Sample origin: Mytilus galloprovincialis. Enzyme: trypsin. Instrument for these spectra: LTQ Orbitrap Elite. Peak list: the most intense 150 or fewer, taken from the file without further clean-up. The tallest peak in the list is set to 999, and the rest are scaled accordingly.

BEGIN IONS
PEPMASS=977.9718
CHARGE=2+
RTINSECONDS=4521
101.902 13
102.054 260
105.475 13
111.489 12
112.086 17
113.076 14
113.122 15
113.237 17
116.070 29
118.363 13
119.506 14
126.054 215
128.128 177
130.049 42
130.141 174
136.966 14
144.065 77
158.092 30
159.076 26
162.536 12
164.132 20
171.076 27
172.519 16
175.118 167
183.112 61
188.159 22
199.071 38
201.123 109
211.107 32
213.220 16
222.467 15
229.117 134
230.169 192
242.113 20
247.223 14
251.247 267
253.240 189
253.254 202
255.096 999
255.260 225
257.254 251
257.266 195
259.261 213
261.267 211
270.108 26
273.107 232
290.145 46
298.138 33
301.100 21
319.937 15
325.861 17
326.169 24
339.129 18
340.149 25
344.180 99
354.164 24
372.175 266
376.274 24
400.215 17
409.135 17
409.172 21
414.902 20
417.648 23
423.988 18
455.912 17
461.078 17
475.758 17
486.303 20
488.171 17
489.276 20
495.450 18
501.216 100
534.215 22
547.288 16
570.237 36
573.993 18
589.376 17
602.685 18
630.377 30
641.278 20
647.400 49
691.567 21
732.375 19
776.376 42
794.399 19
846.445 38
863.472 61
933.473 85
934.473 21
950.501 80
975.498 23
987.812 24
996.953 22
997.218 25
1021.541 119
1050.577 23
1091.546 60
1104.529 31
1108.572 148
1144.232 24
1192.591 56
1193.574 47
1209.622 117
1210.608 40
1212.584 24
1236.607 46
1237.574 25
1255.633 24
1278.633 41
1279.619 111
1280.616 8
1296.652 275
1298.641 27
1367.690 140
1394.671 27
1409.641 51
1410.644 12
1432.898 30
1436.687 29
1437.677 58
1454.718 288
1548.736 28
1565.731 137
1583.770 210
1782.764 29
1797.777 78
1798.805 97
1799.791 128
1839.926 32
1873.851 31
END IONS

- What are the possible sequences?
  [Acetyl]-TEVESASTSASSEK[TMT6plex]DR
Assignment confidence: 0.99

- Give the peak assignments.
  102.054 imm. E, 112.086 imm. R-NH3, 116.070 a1+, 128.128 reporter ion, 130.141 reporter ion, 144.065 b1+, 158.092 y1-NH3+, 159.076 internal SA, 175.118 y1+, 201.123 internal EV-CO, 211.107 internal EV-H2O, 229.117 internal EV, 230.169 cleaved tag, 255.096 b2-H2O+, 273.107 b2+, 290.145 y2+, 344.180 a3+, 354.164 b3-H2O+, 372.175 b3+, 501.216 b4+, 570.237 b5-H2O+, 630.377 y3-NH3+, 641.278 b6-H2O+, 647.400 y3+, 846.445 y5-NH3+, 863.472 y5+, 933.473 y6-NH3+, 934.473 y6-NH3+ M+1, 950.501 y6+, 1021.541 y7+, 1091.546 y8-NH3+, 1108.572 y8+, 1192.591 y9-NH3+, 1209.622 y9+, 1278.633 y10-H2O+, 1279.619 y10-NH3+, 1280.616 y10-NH3+ M+1, 1296.652 y10+, 1367.690 y11+, 1454.718 y12+, 1583.770 y13+

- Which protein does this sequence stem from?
  Nuclear autoantigenic sperm protein (MGAL_10B092150, A0A8B6DVF7), residues 2 to 17; the same sequence is also encoded elsewhere (other genes: 1).